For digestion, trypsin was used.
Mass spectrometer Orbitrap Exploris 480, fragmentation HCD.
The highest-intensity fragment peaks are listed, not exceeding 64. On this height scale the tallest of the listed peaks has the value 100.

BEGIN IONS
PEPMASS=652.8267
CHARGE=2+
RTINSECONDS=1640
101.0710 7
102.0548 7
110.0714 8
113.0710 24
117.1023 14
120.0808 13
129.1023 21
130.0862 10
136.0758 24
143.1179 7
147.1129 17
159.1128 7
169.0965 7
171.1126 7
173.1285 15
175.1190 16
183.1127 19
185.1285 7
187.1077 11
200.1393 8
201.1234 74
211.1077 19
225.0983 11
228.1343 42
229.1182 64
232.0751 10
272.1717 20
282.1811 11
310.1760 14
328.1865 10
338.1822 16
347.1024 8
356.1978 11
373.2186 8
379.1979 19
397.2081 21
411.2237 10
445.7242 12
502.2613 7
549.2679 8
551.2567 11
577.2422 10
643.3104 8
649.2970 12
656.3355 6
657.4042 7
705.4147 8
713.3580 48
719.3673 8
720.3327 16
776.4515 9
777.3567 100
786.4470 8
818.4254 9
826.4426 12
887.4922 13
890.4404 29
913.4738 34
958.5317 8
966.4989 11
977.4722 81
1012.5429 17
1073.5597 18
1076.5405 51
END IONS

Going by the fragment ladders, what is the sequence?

Precursor m/z 652.8267, charge 2+, neutral mass 1303.639 Da.

The y series goes from the C-terminus, and its starting value is water plus a proton (19.018):
y1 175.1190: +156.1012 = R
y2 272.1717: +97.0527 = P
y3 373.2186: +101.0469 = T
y4 502.2613: +129.0427 = E
y5 649.2970: +147.0357 = M(+15.99)
y6 720.3327: +71.0357 = A
y7 777.3567: +57.0240 = G
y8 890.4404: +113.0837 = L/I
y9 977.4722: +87.0318 = S
y10 1076.5405: +99.0683 = V
Subtracting the last y ion from MH+: 228.11 = a gap that fits D + L/I, or E + V, or M + P, or N + N (order open)

From the N-terminus, the b series, with one proton (1.007) as its origin:
b2 229.1182: +228.1109 = a gap that fits D + L/I, or E + V, or M + P (order open)
b3 328.1865: +99.0683 = V

What the steps support is <gap 228.1109>VSLGAM[+15.9949]ETPR; they leave the rest open. Mass does not tell L from I, so L stands for either.

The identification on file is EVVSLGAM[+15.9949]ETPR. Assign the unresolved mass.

Gap 228.1109 -> EV (228.111)
Whole peptide: calculated 1303.644 Da, measured 1303.639.

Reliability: 0.99
Marked peaks:
a1 102.05
int LG-CO 143.12
int VS-CO 159.11
int VS-H2O 169.10
int LG 171.11
y1 175.12
int VS 187.11
a2 201.12
b2-H2O 211.11
b2 229.12
y2 272.17
b3-H2O 310.18
b3 328.19
y3 373.22
b4-H2O 397.21
y8^2+ 445.72
y4 502.26
y5 649.30
y6-CH4SO 656.34
y7-CH4SO 713.36
y6 720.33
y7 777.36
y8-CH4SO 826.44
y8 890.44
y9-CH4SO 913.47
y9 977.47
y10-CH4SO 1012.54
y10 1076.54